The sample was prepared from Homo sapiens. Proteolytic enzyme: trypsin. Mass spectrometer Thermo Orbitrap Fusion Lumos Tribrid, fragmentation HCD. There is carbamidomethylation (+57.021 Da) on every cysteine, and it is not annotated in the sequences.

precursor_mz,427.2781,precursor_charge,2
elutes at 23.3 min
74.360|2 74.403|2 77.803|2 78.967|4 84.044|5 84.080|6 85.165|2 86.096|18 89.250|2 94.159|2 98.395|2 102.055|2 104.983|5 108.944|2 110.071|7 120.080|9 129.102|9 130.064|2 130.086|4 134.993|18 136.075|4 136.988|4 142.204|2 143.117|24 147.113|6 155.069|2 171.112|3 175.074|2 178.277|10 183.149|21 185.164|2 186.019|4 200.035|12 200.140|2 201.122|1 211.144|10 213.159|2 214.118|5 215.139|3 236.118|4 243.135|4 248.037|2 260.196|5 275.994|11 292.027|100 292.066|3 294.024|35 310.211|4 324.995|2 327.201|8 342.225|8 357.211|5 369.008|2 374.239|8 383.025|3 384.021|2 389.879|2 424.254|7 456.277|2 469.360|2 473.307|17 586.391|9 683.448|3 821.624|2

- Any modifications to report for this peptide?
  None to report.

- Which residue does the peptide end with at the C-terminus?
  Lysine (K)

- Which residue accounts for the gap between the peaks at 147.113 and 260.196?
  The gap comes to 113.083. The residue that fits is leucine or isoleucine (L/I), residue mass 113.084.

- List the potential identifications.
  AVPIVNLK [confident, 99%]

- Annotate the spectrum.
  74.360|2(?) 74.403|2(?) 77.803|2(?) 78.967|4(?) 84.044|5(?) 84.080|6(imm K-NH3) 85.165|2(?) 86.096|18(imm L/I) 89.250|2(?) 94.159|2(?) 98.395|2(?) 102.055|2(?) 104.983|5(?) 108.944|2(?) 110.071|7(?) 120.080|9(?) 129.102|9(y1-H2O) 130.064|2(?) 130.086|4(y1-NH3) 134.993|18(?) 136.075|4(?) 136.988|4(?) 142.204|2(?) 143.117|24(a2) 147.113|6(y1) 155.069|2(?) 171.112|3(b2) 175.074|2(?) 178.277|10(?) 183.149|21(?) 185.164|2(?) 186.019|4(?) 200.035|12(?) 200.140|2(?) 201.122|1(?) 211.144|10(?) 213.159|2(?) 214.118|5(?) 215.139|3(?) 236.118|4(?) 243.135|4(?) 248.037|2(?) 260.196|5(y2) 275.994|11(?) 292.027|100(?) 292.066|3(?) 294.024|35(?) 310.211|4(int. VPI) 324.995|2(?) 327.201|8(int. IVN) 342.225|8(y6²⁺) 357.211|5(y3-NH3) 369.008|2(?) 374.239|8(y3) 383.025|3(?) 384.021|2(?) 389.879|2(?) 424.254|7(int. PIVN) 456.277|2(y4-NH3) 469.360|2(?) 473.307|17(y4) 586.391|9(y5) 683.448|3(y6) 821.624|2(?)

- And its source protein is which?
  Collagen alpha-1(XVIII) chain (COL18A1, P39060), residues 1639 to 1646.

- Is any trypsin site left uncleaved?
  No missed cleavages.

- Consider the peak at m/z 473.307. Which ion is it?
  The annotation at m/z 473.307 is y4, which stands for the last 4 residues (VNLK), charge 1+.

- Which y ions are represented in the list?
  y1, y2, y3, y4, y5 and y6.